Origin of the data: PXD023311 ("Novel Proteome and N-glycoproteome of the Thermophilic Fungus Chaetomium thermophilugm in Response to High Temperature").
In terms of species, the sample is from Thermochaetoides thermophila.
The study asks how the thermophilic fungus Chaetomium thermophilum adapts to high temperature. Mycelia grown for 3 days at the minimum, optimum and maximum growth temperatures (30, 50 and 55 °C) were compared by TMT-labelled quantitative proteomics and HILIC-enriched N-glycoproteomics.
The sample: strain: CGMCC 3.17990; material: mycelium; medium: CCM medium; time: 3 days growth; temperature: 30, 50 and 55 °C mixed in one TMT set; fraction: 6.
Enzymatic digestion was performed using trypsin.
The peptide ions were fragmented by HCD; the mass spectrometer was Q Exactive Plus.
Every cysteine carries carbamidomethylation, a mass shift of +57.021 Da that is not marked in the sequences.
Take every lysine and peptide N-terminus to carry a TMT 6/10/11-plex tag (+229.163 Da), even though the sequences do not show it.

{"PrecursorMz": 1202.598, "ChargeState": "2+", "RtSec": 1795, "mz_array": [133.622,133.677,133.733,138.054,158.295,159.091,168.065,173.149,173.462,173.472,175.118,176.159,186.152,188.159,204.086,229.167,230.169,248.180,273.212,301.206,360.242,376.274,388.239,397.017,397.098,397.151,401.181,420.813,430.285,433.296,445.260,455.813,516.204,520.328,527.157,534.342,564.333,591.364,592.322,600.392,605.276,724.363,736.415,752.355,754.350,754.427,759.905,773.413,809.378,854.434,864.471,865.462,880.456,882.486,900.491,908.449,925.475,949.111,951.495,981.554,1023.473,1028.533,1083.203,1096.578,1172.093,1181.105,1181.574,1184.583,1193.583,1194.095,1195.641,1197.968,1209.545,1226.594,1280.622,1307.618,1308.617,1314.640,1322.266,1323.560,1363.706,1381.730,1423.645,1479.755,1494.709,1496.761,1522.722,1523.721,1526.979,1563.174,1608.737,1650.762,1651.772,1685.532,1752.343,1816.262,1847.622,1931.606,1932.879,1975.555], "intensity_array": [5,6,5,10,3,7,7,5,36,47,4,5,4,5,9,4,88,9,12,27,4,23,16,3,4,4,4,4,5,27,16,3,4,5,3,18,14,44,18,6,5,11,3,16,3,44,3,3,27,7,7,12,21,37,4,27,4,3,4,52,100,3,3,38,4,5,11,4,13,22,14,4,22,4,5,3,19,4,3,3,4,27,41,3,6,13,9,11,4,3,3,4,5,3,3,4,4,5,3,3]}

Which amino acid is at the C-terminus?
Lysine, i.e. K.

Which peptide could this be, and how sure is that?
ASGFCGVDWVDVQYGTGK, near certain

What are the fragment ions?
159.091 is imm(W); 230.169 is whole tag; 273.212 is a1; 301.206 is b1; 360.242 is a2; 376.274 is y1; 388.239 is b2; 401.181 is int(VDW); 433.296 is y2; 445.260 is b3; 516.204 is int(DWVD); 534.342 is y3; 564.333 is a4; 591.364 is y4; 592.322 is b4; 724.363 is a5; 736.415 is y5-H2O; 752.355 is b5; 754.427 is y5; 809.378 is b6; 864.471 is y6-H2O; 865.462 is y6-NH3; 880.456 is a7; 882.486 is y6; 908.449 is b7; 981.554 is y7; 1023.473 is b8; 1096.578 is y8; 1193.583 is prec-H2O++; 1194.095 is prec-NH3++; 1195.641 is y9; 1209.545 is b9; 1280.622 is a10; 1308.617 is b10; 1363.706 is y10-H2O; 1381.730 is y10; 1423.645 is b11; 1496.761 is y11; 1522.722 is b12; 1523.721 is b12 13C; 1650.762 is b13; 1651.772 is b13 13C